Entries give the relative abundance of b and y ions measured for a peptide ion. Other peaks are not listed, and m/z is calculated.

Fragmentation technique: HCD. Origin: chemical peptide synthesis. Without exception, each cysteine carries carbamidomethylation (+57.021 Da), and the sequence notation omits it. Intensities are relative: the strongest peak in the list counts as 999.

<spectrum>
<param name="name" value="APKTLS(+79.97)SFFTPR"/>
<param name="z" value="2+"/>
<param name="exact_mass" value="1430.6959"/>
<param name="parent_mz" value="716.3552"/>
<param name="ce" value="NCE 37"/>
<m_z>169.097 175.119 272.172 297.192 373.219 398.240 520.288 632.310 667.356 680.837 754.388</m_z>
<I>799 699 999 559 500 609 360 390 849 150 879</I>
<ann>"b2" "y1" "y2" "b3" "y3" "b4" "y4" "y10++" "y5" "y11++" "y6"</ann>
</spectrum>

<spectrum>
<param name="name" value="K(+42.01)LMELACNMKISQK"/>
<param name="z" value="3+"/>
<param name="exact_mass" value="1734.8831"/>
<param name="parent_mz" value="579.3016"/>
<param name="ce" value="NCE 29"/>
<m_z>147.113 284.197 415.237 504.752 540.270 544.280 596.812 603.382 657.364 661.334 726.854 728.401 734.423 783.396 848.466 1008.497 1079.534 1192.618</m_z>
<I>280 440 90 50 70 90 280 400 100 240 999 410 190 360 260 200 100 60</I>
<ann>"y1" "b2" "b3" "y8++" "y9++" "b4" "y10++" "y5" "b5" "y11++" "y12++" "b6" "y6" "y13++" "y7" "y8" "y9" "y10"</ann>
</spectrum>

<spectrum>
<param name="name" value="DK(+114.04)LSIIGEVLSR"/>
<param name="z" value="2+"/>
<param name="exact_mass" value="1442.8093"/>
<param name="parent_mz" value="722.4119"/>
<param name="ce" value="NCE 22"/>
<m_z>175.119 262.151 358.172 375.235 471.256 474.303 558.288 603.346 660.367 664.898 671.372 773.452 784.456 841.478 886.536 970.520 973.568 1069.589 1086.652 1182.673 1269.705</m_z>
<I>50 160 430 190 679 140 190 80 769 220 450 689 509 40 320 100 999 190 649 110 50</I>
<ann>"y1" "y2" "b2" "y3" "b3" "y4" "b4" "y5" "y6" "y11++" "b5" "y7" "b6" "b7" "y8" "b8" "y9" "b9" "y10" "b10" "b11"</ann>
</spectrum>

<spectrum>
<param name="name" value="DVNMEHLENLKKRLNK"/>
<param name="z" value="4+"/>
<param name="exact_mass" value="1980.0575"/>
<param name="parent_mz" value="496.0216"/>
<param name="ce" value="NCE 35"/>
<m_z>147.113 215.103 261.156 329.146 329.722 374.240 393.769 419.266 450.311 464.953 507.333 507.967 530.341 551.647 571.854 589.661 622.684 628.396 658.436 696.925 761.447 786.531 826.967 1013.658 1142.700</m_z>
<I>510 468 74 64 42 42 96 21 53 361 149 149 149 446 213 999 42 414 255 617 500 117 74 42 42</I>
<ann>"y1" "b2" "y2" "b3" "y5++" "y3" "y6++" "y10+++" "y7++" "y11+++" "y8++" "y12+++" "y4" "y13+++" "y9++" "y14+++" "y15+++" "y10++" "y5" "y11++" "y12++" "y6" "y13++" "y8" "y9"</ann>
</spectrum>

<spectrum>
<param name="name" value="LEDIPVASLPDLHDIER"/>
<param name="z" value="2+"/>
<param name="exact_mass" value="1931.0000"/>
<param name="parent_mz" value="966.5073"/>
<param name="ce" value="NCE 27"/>
<m_z>175.119 243.134 304.162 358.161 417.246 471.245 497.751 532.273 554.293 568.298 597.809 633.328 667.366 669.331 731.388 738.403 782.416 787.930 825.435 845.444 897.442 938.519 994.495 1107.579 1194.611 1265.648 1364.717 1400.742 1461.770</m_z>
<I>50 140 20 999 70 160 20 60 40 40 10 70 40 80 979 40 130 120 80 40 20 50 769 130 280 220 70 10 749</I>
<ann>"y1" "b2" "y2" "b3" "y3" "b4" "y8++" "y4" "y9++" "b5" "y10++" "y11++" "b6" "y5" "y13++" "b7" "y6" "y14++" "b8" "y15++" "y7" "b9" "y8" "y9" "y10" "y11" "y12" "b13" "y13"</ann>
</spectrum>

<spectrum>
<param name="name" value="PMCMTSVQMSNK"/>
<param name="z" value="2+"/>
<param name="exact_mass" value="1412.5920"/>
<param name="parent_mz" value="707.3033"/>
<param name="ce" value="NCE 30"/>
<m_z>147.113 229.101 261.156 348.188 389.131 479.228 520.172 593.257 607.287 621.219 706.355 793.387 894.435 935.378 1025.475 1185.506 1316.547</m_z>
<I>200 500 160 280 699 240 190 60 300 60 70 440 609 70 579 999 330</I>
<ann>"y1" "b2" "y2" "y3" "b3" "y4" "b4" "y10++" "y5" "b5" "y6" "y7" "y8" "b8" "y9" "y10" "y11"</ann>
</spectrum>

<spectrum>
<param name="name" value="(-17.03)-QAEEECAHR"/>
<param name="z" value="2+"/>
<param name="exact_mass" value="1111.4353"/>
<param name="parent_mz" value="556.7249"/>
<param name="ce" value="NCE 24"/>
<m_z>175.119 183.076 272.126 312.119 312.178 336.648 383.215 401.169 441.162 465.690 501.209 543.246 570.204 672.288 730.235 801.331 938.331</m_z>
<I>599 160 40 430 589 190 549 549 390 430 70 999 320 629 70 250 270</I>
<ann>"y1" "b2" "y4++" "b3" "y2" "y5++" "y3" "y6++" "b4" "y7++" "y8++" "y4" "b5" "y5" "b6" "y6" "b8"</ann>
</spectrum>